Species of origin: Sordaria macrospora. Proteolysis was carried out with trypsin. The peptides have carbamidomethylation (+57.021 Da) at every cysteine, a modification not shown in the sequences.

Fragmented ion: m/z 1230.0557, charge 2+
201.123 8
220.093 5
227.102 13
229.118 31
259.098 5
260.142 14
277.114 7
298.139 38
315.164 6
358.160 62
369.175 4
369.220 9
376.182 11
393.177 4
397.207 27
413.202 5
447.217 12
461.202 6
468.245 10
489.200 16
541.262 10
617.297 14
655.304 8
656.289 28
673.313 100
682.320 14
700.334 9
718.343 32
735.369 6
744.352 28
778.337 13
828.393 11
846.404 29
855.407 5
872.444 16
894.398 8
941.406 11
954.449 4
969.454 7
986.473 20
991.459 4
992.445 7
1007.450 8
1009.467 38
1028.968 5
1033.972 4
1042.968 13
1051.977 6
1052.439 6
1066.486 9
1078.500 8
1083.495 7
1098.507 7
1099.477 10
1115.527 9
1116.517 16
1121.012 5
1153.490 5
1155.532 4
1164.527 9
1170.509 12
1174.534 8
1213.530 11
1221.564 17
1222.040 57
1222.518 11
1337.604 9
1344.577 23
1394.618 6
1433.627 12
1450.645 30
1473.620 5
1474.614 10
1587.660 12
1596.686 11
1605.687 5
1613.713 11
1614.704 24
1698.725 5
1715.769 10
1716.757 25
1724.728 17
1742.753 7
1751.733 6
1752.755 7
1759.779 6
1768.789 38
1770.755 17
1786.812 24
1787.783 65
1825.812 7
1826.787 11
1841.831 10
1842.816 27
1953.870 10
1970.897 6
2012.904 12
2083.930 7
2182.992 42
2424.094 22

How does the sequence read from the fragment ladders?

Given a precursor m/z of 1230.0557 and a charge of 2+, the neutral mass equals 2458.097 Da.

Stepping through the y ions from the C-terminus, beginning from water plus a proton (19.018):
y2 220.093: +201.075 = perhaps N + S (order unknown)
y3 277.114: +57.021 = G
y4 376.182: +99.068 = V
y5 447.217: +71.035 = A
y7 673.313: +226.096 = perhaps E + P (order unknown)
y8 744.352: +71.039 = A
y9 872.444: +128.092 = K
y11 1115.527: +243.083 = perhaps D + Q, or E + N, or G + W (order unknown)
y(n) 1450.645: +335.118 = residues left unassigned
y(n) 1613.713: +163.068 = Y
y(n) 1842.816: +229.103 = perhaps Q + T (order unknown)
y(n) 1970.897: +128.081 = K
Going from the last y ion to the whole peptide (MH+): 488.21 = residues left unassigned

Here is the b series, read from the N-terminus and starting from a proton (1.007):
b2 229.118: +228.111 = perhaps D + L/I, or E + V, or M + P (order unknown)
b3 358.160: +129.042 = E
b4 489.200: +131.040 = M
b5 617.297: +128.097 = K
b6 718.343: +101.046 = T
b7 846.404: +128.061 = Q
b8 1009.467: +163.063 = Y
b9 1066.486: +57.019 = G
b11 1344.577: +278.091 = perhaps D + Y, or F + M, or M + M(+15.99) (order unknown)
b12 1473.620: +129.043 = E
b13 1587.660: +114.040 = N
b14 1715.769: +128.109 = K
b(n) 2012.904: +297.135 = residues left unassigned
b(n) 2083.930: +71.026 = A
b(n) 2182.992: +99.062 = V
Gap between the last b ion and the whole peptide (MH+, less water): 258.10 = maybe E + E

From these steps alone: <228.111>EMKTQYG<278.091>ENKA<226.096>AVG<201.075>.

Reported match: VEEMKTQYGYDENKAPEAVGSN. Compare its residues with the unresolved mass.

228.111: VE, 228.111 by calculation
278.091: YD, 278.090 by calculation
226.096: PE, 226.095 by calculation
201.075: SN, 201.075 by calculation
Total: 2458.096 Da calculated, 2458.097 Da from the precursor.

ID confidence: 99%
What each peak is: 201.123: a2 | 220.093: y2 | 227.102: int PE | 229.118: b2 | 260.142: int MK | 277.114: y3 | 298.139: int APE | 315.164: int AVGS | 358.160: b3 | 369.175: int APEA | 376.182: y4 | 393.177: int TQY | 397.207: int PEAV | 447.217: y5 | 489.200: b4 | 541.262: int PEAVGS | 617.297: b5 | 655.304: y7-H2O | 656.289: y7-NH3 | 673.313: y7 | 700.334: b6-H2O | 718.343: b6 | 744.352: y8 | 828.393: b7-H2O | 846.404: b7 | 872.444: y9 | 969.454: y10-NH3 | 991.459: b8-H2O | 992.445: b8-NH3 | 1009.467: b8 | 1042.968: y19-NH3²⁺ | 1066.486: b9 | 1083.495: b19-NH3²⁺ | 1098.507: y11-NH3 | 1115.527: y11 | 1213.530: y12-NH3 | 1344.577: b11 | 1433.627: y14-NH3 | 1450.645: y14 | 1473.620: b12 | 1587.660: b13 | 1596.686: y15-NH3 | 1613.713: y15 | 1698.725: b14-NH3 | 1715.769: b14 | 1724.728: y16-NH3 | 1768.789: b15-H2O | 1842.816: y17 | 1953.870: y18-NH3 | 1970.897: y18 | 2012.904: b17 | 2083.930: b18 | 2182.992: b19